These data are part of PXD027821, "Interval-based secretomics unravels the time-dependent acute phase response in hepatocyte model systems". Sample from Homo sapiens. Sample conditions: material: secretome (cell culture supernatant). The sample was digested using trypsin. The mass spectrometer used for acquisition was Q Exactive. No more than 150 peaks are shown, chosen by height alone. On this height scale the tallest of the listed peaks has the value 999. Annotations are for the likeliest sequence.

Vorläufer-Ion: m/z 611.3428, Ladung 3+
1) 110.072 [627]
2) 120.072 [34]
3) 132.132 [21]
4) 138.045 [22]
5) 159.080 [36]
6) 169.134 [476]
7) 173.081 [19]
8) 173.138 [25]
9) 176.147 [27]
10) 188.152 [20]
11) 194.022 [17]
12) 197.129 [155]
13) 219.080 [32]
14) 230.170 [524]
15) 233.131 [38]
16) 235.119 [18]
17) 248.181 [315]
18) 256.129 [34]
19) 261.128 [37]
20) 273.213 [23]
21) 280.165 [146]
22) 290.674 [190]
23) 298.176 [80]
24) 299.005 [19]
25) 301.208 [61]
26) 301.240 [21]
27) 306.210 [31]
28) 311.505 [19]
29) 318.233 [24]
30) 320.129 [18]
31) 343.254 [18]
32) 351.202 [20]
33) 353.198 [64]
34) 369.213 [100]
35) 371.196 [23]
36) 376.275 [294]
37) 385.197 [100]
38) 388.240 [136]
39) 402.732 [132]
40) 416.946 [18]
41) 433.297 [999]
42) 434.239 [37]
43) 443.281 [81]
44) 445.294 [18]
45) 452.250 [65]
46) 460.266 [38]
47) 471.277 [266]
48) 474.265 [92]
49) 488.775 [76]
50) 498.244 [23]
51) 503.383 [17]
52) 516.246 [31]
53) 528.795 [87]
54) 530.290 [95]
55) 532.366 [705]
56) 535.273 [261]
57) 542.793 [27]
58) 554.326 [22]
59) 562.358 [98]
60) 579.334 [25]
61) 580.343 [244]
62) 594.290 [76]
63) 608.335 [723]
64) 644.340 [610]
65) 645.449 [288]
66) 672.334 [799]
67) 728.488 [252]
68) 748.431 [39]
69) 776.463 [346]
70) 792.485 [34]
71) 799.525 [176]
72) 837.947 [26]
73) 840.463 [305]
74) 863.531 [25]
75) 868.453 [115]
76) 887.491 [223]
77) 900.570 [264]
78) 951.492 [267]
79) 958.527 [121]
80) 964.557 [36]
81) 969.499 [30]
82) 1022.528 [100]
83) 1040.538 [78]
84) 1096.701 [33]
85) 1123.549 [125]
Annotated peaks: 376.275 = y1; 433.297 = y2; 532.366 = y3; 645.449 = y4; 792.485 = y5; 301.208 = b1; 388.240 = b2; 535.273 = b3; 672.334 = b4; 385.197 = b5++; 868.453 = b6; 969.499 = b7; 1040.538 = b8; 594.290 = b9++; 728.488 = y5-CH4SO; 799.525 = y6-CH4SO; 900.570 = y7-CH4SO; 471.277 = b3-CH4SO; 608.335 = b4-CH4SO; 951.492 = b7-H2O; 1022.528 = b8-H2O; 273.213 = a1; 644.340 = a4; 840.463 = a6; 169.134 = internal PV-CO; 197.129 = internal PV; 219.080 = internal AM(ox); 233.131 = internal M(ox)L-CO; 235.119 = internal HP; 261.128 = internal M(ox)L; 280.165 = internal PVT-H2O; 298.176 = internal PVT; 320.129 = internal TAM(ox); 369.213 = internal PVTA; 516.246 = internal PVTAM(ox); 110.072 = H immonium; 230.170 = intact tag
Sequence: (tmt)-ASM(ox)HPVTAM(ox)LVGK(tmt) - confident
Modifications: a TMT 6/10/11-plex tag on the N-terminus, oxidation on M3, oxidation on M9 and a TMT 6/10/11-plex tag on K13
Formula: C74[13C]8H140N18[15N]2O22S2
Error: -2.0 ppm
Explained intensity: 74%
Bond coverage: 12 of 12
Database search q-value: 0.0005
From protein: Leukotriene A-4 hydrolase (LTA4H, P09960)
Residues: 594-606